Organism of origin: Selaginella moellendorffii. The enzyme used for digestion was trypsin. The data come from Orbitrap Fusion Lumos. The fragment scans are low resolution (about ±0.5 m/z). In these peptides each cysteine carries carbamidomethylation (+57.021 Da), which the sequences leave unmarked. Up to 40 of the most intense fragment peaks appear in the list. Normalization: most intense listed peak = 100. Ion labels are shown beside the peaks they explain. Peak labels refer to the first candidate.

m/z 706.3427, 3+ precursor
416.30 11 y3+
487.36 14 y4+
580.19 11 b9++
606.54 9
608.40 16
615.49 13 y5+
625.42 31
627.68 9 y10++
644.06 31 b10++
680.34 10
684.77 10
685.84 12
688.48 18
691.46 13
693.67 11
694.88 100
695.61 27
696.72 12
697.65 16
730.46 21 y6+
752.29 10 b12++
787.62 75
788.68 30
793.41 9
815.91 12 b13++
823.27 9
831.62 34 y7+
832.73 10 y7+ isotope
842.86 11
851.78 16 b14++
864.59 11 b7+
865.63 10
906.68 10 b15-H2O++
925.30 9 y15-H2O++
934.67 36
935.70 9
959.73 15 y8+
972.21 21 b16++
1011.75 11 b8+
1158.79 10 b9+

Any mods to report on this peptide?
No, nothing to report.

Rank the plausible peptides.
1. SYDVHVYFFQTDQAQLR (prob. 99%)